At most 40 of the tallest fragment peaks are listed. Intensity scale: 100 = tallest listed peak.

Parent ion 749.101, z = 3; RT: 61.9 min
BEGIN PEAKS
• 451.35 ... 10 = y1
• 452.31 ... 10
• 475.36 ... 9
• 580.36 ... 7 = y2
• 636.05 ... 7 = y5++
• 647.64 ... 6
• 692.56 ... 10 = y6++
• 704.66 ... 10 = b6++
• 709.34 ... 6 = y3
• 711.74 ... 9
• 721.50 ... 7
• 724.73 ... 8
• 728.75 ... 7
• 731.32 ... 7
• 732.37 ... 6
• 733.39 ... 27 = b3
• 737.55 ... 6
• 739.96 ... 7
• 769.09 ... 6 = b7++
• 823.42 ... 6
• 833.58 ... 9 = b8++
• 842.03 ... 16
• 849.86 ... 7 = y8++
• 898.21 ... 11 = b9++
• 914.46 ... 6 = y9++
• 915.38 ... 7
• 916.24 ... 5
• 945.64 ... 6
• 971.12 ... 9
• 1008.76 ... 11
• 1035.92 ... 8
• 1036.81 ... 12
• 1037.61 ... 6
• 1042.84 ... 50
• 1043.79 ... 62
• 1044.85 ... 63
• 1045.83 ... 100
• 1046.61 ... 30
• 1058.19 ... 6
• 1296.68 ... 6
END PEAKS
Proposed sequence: [TMTpro]-LEWELK[TMTpro]EEEK[TMTpro], probability 90%
Mods: a TMTpro tag on the N-terminus, a TMTpro tag on K6 and a TMTpro tag on K10 | Intensity explained: 19% | Backbone bonds with an ion: 9 of 9 | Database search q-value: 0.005 | Protein match: Pre-mRNA-splicing factor SYF2 (SYF2, O95926) | Protein positions: 75-84 | Taxon: Homo sapiens | Neutral mass: 2244.281 Da | Residues the ladder does not order: none

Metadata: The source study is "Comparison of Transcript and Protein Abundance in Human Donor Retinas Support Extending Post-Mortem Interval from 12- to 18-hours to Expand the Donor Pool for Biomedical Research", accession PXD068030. Organism(s): Homo sapiens. Sample details: material: retina (macular punch inferior to fovea); mixed in multiplex: post-mortem interval 12 h and 18 h, 7 donors; fraction: high pH fraction 29% acetonitrile. Digestion was done with trypsin. Instrument and fragmentation method: Orbitrap Eclipse, CID. MS2 resolution: low (0.5 m/z tolerance).